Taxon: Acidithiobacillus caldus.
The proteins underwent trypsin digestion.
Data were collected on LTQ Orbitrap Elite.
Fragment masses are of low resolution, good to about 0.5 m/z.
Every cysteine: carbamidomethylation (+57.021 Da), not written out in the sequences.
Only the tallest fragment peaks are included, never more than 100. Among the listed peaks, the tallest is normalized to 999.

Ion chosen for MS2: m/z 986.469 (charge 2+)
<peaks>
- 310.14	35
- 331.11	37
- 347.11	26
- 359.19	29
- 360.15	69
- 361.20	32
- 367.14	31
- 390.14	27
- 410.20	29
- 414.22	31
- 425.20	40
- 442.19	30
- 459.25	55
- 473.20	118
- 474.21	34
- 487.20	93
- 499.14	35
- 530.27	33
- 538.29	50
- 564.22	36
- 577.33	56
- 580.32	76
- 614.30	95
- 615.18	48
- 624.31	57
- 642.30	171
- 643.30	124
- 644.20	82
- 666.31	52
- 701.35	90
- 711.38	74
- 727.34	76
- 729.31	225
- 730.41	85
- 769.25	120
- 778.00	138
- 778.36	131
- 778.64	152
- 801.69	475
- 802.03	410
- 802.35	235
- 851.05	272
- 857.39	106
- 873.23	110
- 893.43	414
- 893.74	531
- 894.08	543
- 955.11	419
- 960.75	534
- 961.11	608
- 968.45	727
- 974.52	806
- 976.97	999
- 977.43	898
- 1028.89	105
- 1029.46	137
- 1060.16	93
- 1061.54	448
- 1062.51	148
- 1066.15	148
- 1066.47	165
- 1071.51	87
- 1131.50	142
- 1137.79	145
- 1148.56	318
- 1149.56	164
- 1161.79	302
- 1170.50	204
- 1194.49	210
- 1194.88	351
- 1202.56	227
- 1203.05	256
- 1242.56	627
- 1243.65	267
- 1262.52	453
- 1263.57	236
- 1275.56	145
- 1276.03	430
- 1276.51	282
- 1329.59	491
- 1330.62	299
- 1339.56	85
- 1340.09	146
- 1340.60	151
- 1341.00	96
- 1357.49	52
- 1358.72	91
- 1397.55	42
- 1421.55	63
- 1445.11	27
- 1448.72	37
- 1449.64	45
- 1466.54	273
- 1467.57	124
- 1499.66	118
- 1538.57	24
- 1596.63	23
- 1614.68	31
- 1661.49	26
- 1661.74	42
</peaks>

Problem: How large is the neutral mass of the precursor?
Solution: 1970.923 Da, from (m/z − 1.00728) × 2.

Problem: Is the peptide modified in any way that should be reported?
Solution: No, there is none to report.

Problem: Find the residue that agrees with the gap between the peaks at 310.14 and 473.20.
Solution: The observed gap, 163.06, agrees with the residue mass of tyrosine (Y), 163.06.

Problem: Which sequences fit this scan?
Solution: SAGAAFHSPDVMGTGIYYK
Chance of being right: 0.95

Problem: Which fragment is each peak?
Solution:
310.14 y2
473.20 y3
474.21 y3 isotope
487.20 b6-H2O
614.30 a7
624.31 b7-H2O
642.30 b7
701.35 a8
711.38 b8-H2O
727.34 y6-NH3
729.31 b8
730.41 b8 isotope
801.69 y7
976.97 parent-H2O++
1329.59 b14
1449.64 y13-H2O
1499.66 b16
1596.63 y14-H2O
1614.68 y14

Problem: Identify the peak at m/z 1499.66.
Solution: m/z 1499.66 is identified as b16, representing the first 16 residues (SAGAAFHSPDVMGTGI), charge 1+.